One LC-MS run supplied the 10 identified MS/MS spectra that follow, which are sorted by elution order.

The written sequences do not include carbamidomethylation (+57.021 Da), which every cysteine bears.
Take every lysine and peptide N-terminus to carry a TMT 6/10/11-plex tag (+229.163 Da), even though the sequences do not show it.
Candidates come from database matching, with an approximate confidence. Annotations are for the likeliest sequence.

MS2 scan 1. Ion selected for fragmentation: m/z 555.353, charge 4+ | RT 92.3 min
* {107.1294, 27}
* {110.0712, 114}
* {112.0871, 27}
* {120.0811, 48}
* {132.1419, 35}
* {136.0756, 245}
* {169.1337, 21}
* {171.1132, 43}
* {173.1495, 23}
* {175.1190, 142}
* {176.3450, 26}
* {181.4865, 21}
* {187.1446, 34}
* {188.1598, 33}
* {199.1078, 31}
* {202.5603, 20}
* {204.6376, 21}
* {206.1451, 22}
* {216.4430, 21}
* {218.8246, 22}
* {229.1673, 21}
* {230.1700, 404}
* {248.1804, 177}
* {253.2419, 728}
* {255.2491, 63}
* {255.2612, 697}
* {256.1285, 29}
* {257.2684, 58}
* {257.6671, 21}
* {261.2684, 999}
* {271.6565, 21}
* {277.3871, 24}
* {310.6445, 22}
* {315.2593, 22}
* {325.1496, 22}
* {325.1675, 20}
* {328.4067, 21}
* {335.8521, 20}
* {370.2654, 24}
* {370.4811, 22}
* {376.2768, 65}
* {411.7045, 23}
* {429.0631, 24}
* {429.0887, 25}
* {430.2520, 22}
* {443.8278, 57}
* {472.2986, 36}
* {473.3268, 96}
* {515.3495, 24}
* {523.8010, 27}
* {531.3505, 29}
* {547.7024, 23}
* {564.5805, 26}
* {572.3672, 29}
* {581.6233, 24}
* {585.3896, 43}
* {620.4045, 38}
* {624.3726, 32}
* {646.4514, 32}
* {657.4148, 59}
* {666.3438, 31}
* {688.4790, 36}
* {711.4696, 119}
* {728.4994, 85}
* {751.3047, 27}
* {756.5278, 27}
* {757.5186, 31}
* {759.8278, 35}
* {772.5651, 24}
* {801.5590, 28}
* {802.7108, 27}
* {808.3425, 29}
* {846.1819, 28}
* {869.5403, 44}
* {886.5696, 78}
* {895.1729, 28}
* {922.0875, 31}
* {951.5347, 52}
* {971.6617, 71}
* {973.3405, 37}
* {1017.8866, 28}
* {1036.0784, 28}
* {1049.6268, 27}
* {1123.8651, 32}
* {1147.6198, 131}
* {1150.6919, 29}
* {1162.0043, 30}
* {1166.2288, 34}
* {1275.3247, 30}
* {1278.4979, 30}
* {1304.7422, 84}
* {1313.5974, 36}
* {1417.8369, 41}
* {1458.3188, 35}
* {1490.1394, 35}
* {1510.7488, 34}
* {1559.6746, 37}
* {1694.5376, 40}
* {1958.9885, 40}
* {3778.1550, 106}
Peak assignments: 230.1700 (tag ion) | 136.0756 (Imm-Y) | 175.1190 (y1) | 711.4696 (y4-17) | 728.4994 (y4) | 1304.7422 (y10) | 886.5696 (y6) | 971.6617 (b5) | 869.5403 (y6-17) | 585.3896 (b7^2+) | 1417.8369 (y11) | 688.4790 (b2) | 624.3726 (y9^2+) | 1150.6919 (y8) | 801.5590 (b3) | 1049.6268 (y7) | 112.0871 (Imm-R-17) | 515.3495 (y2-17)
Peptide: KTLLGPTYGTPVKR (prob. 0.99)

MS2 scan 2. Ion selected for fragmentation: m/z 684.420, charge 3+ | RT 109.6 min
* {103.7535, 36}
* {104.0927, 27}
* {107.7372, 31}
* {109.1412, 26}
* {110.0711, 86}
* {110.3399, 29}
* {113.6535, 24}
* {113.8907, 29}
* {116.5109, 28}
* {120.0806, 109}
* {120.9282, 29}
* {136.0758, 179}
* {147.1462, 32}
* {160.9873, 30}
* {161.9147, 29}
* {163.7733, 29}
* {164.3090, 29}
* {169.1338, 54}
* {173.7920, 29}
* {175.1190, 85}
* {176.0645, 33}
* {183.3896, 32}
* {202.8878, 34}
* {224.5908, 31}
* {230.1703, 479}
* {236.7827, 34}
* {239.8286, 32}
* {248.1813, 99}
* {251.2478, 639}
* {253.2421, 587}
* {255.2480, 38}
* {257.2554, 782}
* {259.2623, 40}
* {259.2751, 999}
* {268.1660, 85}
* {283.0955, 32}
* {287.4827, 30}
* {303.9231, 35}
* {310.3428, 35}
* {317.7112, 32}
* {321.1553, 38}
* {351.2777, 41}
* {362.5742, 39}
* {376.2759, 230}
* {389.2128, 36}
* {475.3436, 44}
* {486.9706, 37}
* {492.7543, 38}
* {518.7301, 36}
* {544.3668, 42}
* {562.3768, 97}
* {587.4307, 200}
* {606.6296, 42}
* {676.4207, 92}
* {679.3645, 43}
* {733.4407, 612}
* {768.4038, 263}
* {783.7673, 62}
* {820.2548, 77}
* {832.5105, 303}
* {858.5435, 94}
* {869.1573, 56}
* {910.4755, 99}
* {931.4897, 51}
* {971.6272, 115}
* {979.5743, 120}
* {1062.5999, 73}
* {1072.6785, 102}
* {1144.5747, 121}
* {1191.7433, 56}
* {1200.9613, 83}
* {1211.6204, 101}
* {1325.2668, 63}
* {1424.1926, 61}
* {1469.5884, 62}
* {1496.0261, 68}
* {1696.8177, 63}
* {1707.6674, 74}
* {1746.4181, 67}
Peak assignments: 733.4407 (y5) | 230.1703 (tag ion) | 832.5105 (y6) | 376.2759 (y1) | 587.4307 (b1) | 979.5743 (y7) | 971.6272 (b5) | 120.0806 (Imm-F) | 1072.6785 (b6) | 562.3768 (y3) | 858.5435 (b4) | 676.4207 (y4) | 475.3436 (y2) | 544.3668 (y3-18)
Peptide: KPSSLTFVGNSVK (prob. 0.99)

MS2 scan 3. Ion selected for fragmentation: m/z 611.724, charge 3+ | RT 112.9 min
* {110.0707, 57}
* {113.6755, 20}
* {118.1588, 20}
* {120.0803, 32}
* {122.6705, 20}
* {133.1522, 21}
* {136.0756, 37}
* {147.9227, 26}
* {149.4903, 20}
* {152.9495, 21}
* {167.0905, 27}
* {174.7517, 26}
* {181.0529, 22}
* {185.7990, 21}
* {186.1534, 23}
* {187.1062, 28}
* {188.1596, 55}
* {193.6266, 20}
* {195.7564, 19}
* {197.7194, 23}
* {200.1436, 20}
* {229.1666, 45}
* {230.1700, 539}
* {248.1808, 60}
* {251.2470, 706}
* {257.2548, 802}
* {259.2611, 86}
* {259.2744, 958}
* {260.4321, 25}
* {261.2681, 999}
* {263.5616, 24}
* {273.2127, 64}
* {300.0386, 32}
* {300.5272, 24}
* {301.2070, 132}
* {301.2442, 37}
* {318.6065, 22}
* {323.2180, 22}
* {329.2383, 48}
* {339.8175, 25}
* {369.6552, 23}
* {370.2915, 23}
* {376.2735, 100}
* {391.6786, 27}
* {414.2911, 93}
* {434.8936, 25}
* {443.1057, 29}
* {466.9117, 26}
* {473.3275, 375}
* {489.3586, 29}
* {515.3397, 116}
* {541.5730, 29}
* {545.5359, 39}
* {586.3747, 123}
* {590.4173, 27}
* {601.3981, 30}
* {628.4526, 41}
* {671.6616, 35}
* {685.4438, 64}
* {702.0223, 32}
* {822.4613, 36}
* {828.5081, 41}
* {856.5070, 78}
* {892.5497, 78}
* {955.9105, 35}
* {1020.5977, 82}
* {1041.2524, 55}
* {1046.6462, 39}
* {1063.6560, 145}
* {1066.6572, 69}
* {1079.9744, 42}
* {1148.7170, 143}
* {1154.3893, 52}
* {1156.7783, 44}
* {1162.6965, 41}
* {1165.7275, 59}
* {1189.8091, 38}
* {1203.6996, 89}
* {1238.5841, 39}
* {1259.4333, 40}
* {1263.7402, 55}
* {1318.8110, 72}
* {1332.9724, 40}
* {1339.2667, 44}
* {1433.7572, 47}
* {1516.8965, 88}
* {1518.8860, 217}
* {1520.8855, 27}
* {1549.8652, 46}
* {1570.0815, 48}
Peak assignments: 230.1700 (tag ion) | 473.3275 (y2) | 1148.7170 (y6) | 301.2070 (b1) | 586.3747 (b4) | 515.3397 (b3) | 376.2735 (y1) | 414.2911 (b2) | 856.5070 (b7) | 1318.8110 (y8) | 685.4438 (b5) | 273.2127 (a1) | 828.5081 (a7) | 120.0803 (Imm-F)
Peptide: ALTAVGNFKPK (prob. 0.99)

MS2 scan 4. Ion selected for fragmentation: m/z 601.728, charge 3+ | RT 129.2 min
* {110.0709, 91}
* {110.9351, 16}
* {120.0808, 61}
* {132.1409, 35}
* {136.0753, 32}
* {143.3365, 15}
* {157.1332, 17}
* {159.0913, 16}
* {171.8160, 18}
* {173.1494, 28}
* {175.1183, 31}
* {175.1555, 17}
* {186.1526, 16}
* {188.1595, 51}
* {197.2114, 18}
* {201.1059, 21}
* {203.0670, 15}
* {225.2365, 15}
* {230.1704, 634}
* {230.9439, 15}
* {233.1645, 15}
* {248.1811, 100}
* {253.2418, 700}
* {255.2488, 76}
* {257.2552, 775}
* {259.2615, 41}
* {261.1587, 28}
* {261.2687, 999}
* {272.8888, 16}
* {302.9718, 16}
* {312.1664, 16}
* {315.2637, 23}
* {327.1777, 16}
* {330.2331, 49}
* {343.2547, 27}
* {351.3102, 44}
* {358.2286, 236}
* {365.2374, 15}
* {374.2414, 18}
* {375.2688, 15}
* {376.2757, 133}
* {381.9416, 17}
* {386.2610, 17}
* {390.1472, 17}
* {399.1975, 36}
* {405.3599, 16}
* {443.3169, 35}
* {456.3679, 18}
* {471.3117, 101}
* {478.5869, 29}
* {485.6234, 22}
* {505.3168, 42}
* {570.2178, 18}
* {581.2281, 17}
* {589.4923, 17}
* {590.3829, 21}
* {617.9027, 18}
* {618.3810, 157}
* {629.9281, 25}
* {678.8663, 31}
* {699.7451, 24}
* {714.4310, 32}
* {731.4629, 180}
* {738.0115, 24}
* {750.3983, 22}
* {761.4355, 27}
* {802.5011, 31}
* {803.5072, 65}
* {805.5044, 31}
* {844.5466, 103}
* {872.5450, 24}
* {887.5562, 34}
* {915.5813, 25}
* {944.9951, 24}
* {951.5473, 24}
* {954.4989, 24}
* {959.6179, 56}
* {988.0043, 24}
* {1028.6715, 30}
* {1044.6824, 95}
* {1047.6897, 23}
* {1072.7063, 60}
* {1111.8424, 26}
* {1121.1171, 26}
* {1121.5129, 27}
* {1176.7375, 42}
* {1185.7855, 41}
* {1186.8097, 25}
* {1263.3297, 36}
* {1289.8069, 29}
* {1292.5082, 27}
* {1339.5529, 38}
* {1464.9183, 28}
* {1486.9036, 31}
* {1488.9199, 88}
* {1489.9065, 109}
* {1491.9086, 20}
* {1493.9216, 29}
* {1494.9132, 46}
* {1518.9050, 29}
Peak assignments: 230.1704 (tag ion) | 358.2286 (b1) | 731.4629 (b4) | 618.3810 (b3) | 376.2757 (y1) | 844.5466 (b5) | 471.3117 (b2) | 120.0808 (Imm-F) | 1072.7063 (y5) | 959.6179 (y4) | 330.2331 (a1) | 505.3168 (y2) | 1185.7855 (y6) | 443.3169 (a2) | 714.4310 (b4-17) | 590.3829 (a3)
Peptide: QIFLIKPEK (prob. 0.99)

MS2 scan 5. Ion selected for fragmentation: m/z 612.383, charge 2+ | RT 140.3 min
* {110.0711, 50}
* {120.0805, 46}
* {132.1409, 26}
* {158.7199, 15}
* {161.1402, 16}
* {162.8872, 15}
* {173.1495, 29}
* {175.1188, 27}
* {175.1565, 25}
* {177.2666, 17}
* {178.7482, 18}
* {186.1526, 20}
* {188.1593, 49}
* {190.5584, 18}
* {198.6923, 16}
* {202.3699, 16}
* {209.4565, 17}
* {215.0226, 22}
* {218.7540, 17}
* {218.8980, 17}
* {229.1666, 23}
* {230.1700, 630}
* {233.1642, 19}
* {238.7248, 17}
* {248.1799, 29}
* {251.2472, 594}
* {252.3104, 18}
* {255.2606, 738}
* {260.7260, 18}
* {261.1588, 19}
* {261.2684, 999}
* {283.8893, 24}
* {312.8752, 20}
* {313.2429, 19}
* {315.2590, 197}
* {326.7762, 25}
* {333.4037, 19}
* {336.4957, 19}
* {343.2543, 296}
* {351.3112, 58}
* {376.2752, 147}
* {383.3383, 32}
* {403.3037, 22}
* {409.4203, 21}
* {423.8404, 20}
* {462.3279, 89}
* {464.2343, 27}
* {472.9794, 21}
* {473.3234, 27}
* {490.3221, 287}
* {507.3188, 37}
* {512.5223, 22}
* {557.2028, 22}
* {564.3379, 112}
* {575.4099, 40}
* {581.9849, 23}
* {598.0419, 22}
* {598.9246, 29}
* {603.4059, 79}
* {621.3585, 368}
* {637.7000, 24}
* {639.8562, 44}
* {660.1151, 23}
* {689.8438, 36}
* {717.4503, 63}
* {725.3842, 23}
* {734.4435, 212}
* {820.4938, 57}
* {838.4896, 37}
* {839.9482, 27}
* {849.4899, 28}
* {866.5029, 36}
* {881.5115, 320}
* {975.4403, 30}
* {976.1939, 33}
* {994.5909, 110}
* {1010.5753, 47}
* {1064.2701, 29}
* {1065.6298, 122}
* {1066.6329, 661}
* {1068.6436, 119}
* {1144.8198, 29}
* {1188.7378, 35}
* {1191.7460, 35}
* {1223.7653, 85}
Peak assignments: 230.1700 (tag ion) | 621.3585 (y4) | 881.5115 (y6) | 343.2543 (b1) | 490.3221 (b2) | 734.4435 (y5) | 315.2590 (a1) | 376.2752 (y1) | 564.3379 (y3) | 462.3279 (a2) | 1223.7653 (prec) | 603.4059 (b3) | 717.4503 (b5) | 120.0805 (Imm-F) | 575.4099 (a3) | 507.3188 (y2)
Peptide: LFIGGMK (prob. 0.99)

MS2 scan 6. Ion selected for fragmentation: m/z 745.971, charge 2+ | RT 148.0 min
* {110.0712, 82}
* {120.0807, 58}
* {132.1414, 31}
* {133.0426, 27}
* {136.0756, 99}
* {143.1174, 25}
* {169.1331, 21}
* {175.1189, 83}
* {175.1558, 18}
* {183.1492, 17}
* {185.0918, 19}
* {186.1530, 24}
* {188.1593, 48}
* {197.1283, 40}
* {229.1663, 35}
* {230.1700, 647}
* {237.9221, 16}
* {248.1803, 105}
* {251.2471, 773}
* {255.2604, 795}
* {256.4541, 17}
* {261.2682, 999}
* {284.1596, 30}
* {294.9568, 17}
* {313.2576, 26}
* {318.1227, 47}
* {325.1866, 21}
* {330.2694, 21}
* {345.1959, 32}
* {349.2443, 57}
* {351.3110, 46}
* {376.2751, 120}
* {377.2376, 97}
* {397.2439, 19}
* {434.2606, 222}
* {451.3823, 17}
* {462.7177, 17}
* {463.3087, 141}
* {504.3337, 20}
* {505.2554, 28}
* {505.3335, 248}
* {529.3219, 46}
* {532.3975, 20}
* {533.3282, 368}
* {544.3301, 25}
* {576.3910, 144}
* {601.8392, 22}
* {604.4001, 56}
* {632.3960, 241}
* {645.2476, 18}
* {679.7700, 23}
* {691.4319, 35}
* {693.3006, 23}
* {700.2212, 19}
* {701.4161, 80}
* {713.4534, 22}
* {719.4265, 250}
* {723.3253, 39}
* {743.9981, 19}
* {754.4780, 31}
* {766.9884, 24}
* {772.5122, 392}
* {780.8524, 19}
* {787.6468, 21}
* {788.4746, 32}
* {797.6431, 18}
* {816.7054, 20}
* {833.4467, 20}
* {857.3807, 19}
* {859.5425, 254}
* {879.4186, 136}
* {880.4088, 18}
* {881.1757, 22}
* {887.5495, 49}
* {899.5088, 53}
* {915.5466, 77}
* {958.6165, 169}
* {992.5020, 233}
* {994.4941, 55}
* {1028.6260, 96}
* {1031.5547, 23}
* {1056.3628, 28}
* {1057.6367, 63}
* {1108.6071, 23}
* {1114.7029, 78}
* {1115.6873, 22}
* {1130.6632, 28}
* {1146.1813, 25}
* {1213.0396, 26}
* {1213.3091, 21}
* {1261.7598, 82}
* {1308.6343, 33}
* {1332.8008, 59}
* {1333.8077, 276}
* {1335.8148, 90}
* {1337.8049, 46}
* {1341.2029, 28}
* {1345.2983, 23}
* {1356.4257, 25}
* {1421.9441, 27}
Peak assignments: 230.1700 (tag ion) | 772.5122 (y5) | 533.3282 (b3) | 859.5425 (y6) | 719.4265 (b5) | 505.3335 (a3) | 632.3960 (b4) | 434.2606 (b2) | 958.6165 (y7) | 576.3910 (y3) | 463.3087 (y2) | 376.2751 (y1) | 377.2376 (b1) | 1028.6260 (b8) | 701.4161 (b5-18) | 1114.7029 (y9) | 915.5466 (b7) | 120.0807 (Imm-F) | 349.2443 (a1) | 604.4001 (a4) | 887.5495 (a7) | 691.4319 (a5) | 284.1596 (int(VSP)) | 397.2439 (int(SPVL))
Peptide: FGVVSPVLSK (prob. 0.99)

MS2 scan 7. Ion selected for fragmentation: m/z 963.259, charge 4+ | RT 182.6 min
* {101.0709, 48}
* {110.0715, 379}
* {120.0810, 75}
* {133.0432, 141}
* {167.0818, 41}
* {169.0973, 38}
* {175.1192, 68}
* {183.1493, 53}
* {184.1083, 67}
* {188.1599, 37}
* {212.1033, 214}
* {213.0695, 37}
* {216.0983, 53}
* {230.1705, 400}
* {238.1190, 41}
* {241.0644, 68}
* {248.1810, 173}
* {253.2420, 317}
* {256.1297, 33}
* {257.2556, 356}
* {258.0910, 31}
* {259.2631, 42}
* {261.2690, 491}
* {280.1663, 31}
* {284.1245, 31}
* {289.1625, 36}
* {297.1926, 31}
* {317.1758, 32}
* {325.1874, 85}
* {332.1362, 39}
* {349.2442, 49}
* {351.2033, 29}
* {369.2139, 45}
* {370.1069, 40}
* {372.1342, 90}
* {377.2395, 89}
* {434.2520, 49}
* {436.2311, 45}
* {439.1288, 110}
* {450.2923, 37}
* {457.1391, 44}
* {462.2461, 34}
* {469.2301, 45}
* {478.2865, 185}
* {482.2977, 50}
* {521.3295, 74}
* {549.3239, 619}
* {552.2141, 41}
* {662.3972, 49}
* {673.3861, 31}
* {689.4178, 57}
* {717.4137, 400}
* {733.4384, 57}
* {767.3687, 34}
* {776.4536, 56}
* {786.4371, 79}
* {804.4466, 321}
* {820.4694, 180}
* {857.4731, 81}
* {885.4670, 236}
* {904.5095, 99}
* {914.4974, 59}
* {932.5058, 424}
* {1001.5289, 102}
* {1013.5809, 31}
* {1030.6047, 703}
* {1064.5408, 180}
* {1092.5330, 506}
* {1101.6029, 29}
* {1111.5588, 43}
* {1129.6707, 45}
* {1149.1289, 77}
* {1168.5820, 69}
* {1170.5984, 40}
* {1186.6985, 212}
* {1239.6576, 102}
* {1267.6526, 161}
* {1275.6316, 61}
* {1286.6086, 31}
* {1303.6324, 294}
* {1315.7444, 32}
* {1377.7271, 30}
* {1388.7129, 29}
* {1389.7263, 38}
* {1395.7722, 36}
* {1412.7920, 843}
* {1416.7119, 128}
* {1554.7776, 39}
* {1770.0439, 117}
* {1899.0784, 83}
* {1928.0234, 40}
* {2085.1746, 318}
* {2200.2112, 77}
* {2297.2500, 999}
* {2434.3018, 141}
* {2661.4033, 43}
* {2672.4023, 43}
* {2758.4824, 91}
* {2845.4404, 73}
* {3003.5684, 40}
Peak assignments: 2297.2500 (y19) | 1412.7920 (y14) | 1030.6047 (y10) | 549.3239 (b3) | 1092.5330 (b8) | 932.5058 (b7) | 230.1705 (tag ion) | 717.4137 (b5) | 110.0715 (Imm-H) | 804.4466 (b6) | 2085.1746 (y17) | 1303.6324 (b10) | 885.4670 (int(PDWEK)) | 212.1033 (int(PN)) | 1186.6985 (y12) | 478.2865 (b2) | 1064.5408 (a8) | 820.4694 (y8) | 2434.3018 (y20) | 133.0432 (Imm-C(cam)) | 1416.7119 (b11) | 1770.0439 (y15) | 904.5095 (a7) | 2758.4824 (y23) | 372.1342 (int(CPN)) | 377.2395 (b1) | 325.1874 (int(PNI)) | 1899.0784 (y16) | 786.4371 (b6-18) | 2200.2112 (y18) | 1149.1289 (y19^2+) | 120.0810 (Imm-F) | 521.3295 (a3) | 175.1192 (y1) | 184.1083 (int(PN-28)) | 1275.6316 (a10) | 914.4974 (b7-18) | 689.4178 (a5) | 733.4384 (y7) | 776.4536 (a6) | 216.0983 (int(SQ)) | 482.2977 (int(PISAI)) | 349.2442 (a1) | 662.3972 (y6) | 101.0709 (Imm-Q) | 369.2139 (int(PISA)) | 436.2311 (y4) | 1129.6707 (y11) | 238.1190 (int(PAS-18)) | 1389.7263 (a11 13C) | 169.0973 (int(AP)) | 450.2923 (a2) | 1395.7722 (y14-17) | 289.1625 (y3) | 462.2461 (int(PNIH)) | 256.1297 (int(PAS)) | 1315.7444 (y13) | 284.1245 (int(PEG)) | 673.3861 (int(WEK)) | 258.0910 (int(CP)) | 1013.5809 (y10-17) | 1286.6086 (b10-17) | 1388.7129 (a11)
Peptide: FTAPASQCPNIHPDWEKPEGVPISAIIFGGR (prob. 0.99)

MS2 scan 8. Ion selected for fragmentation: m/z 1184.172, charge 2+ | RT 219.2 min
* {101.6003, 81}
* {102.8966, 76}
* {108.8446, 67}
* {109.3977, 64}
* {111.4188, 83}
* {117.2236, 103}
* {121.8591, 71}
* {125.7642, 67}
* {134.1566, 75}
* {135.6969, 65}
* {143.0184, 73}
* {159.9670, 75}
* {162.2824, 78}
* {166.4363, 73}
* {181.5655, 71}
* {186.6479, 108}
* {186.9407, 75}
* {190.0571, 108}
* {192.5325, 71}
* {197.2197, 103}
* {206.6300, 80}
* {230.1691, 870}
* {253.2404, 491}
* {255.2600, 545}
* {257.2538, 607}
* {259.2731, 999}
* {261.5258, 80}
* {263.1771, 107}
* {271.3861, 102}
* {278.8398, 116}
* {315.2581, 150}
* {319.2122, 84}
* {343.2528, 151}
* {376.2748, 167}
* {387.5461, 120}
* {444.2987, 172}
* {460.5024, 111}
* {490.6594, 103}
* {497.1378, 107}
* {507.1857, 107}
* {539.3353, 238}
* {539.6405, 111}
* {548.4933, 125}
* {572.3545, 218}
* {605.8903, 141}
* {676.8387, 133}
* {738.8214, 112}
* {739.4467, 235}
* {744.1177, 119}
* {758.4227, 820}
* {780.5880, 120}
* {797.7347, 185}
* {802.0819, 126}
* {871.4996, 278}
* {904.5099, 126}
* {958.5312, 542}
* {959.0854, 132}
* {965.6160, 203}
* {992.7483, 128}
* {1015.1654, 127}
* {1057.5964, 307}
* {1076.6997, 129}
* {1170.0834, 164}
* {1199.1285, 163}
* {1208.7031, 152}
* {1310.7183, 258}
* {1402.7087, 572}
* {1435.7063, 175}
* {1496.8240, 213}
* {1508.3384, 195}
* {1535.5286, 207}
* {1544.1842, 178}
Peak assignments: 230.1691 (tag ion) | 758.4227 (b5) | 1402.7087 (b11) | 958.5312 (b7) | 1057.5964 (b8) | 871.4996 (b6) | 1310.7183 (y9) | 539.3353 (y2) | 739.4467 (y4) | 572.3545 (b3) | 1496.8240 (y11) | 965.6160 (y6) | 444.2987 (b2) | 376.2748 (y1) | 343.2528 (b1) | 315.2581 (a1)
Peptide: ITQADISVACNLLSLYK (prob. 0.99)

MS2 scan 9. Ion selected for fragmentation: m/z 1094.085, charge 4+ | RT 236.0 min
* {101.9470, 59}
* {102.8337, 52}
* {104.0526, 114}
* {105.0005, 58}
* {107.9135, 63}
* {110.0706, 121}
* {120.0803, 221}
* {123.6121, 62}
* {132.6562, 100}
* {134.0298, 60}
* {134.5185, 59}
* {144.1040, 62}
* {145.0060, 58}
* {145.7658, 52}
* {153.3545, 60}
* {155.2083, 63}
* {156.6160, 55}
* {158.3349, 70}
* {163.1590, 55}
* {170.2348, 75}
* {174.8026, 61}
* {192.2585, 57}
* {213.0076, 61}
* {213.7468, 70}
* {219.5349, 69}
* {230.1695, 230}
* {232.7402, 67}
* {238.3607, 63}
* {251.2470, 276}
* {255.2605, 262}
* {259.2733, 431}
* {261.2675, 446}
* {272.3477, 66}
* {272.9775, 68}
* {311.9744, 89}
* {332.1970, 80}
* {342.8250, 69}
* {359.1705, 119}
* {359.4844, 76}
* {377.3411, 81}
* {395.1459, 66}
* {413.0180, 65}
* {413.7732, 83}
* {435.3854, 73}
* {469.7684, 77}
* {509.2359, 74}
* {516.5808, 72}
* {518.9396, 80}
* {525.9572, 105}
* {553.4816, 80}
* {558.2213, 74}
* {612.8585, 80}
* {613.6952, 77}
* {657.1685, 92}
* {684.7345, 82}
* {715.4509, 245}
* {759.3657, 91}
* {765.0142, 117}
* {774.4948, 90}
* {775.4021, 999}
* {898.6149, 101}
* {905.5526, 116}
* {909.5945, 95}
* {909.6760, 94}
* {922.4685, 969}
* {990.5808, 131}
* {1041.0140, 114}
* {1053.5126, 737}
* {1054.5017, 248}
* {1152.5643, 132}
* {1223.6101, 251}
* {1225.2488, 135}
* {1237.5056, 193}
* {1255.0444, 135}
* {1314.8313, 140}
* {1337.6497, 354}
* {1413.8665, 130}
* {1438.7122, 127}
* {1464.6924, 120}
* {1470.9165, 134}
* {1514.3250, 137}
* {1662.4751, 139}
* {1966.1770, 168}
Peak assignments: 775.4021 (b5) | 922.4685 (b6) | 1053.5126 (b7) | 1337.6497 (b10) | 1223.6101 (b9) | 715.4509 (y4) | 230.1695 (tag ion) | 120.0803 (Imm-F) | 1314.8313 (y7) | 1470.9165 (y9) | 1152.5643 (b8) | 990.5808 (y13^2+) | 110.0706 (Imm-H) | 359.1705 (int(PFN)) | 104.0526 (Imm-M)
Peptide: SLTEDFMVANVPFNFYTTSHMLQGVLEKPLEK (prob. 0.90)

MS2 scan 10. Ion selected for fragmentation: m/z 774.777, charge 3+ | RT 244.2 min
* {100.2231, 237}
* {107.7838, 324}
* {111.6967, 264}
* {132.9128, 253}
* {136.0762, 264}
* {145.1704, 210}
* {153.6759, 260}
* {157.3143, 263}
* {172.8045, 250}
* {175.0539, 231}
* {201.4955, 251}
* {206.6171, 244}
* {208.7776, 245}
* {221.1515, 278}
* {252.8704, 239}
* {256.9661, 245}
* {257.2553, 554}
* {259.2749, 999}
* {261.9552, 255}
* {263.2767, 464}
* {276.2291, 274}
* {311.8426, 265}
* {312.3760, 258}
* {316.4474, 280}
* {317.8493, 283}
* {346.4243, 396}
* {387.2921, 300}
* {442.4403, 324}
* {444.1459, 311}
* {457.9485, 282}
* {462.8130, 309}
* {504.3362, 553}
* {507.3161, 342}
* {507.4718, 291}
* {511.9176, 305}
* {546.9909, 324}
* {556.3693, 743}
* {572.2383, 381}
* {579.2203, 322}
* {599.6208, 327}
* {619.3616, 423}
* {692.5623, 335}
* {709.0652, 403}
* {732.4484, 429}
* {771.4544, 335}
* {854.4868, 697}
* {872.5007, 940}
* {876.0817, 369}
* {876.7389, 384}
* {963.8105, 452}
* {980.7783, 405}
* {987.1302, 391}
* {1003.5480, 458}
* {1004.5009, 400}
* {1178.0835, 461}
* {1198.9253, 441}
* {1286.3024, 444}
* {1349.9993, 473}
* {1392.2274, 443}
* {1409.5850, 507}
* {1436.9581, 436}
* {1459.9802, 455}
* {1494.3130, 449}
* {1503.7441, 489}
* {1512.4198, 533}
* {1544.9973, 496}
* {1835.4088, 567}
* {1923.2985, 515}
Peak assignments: 872.5007 (b8) | 556.3693 (b4) | 854.4868 (b8-18) | 504.3362 (y2) | 1003.5480 (b9) | 732.4484 (y4) | 619.3616 (y3) | 771.4544 (b7)
Peptide: AALAGGTTMIIDFVLDQK (prob. 0.90)

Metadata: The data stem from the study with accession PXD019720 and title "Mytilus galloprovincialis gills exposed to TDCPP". Sample: Mytilus galloprovincialis. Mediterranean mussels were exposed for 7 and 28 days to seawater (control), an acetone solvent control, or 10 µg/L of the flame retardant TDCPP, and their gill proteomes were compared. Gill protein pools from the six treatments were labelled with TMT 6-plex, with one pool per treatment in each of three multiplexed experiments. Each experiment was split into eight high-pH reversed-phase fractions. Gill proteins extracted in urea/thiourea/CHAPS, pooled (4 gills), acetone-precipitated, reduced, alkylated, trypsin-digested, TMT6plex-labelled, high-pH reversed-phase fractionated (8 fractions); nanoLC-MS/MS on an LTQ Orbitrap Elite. Sample details: run type: fraction series; material: gills; mixed conditions: control, solvent control (acetone) and TDCPP 10 µg/L at 7 and 28 days; extract: high pH reversed-phase peptide fraction; fraction: fraction 8. Peptides were generated by digestion with trypsin. The instrument used was LTQ Orbitrap Elite.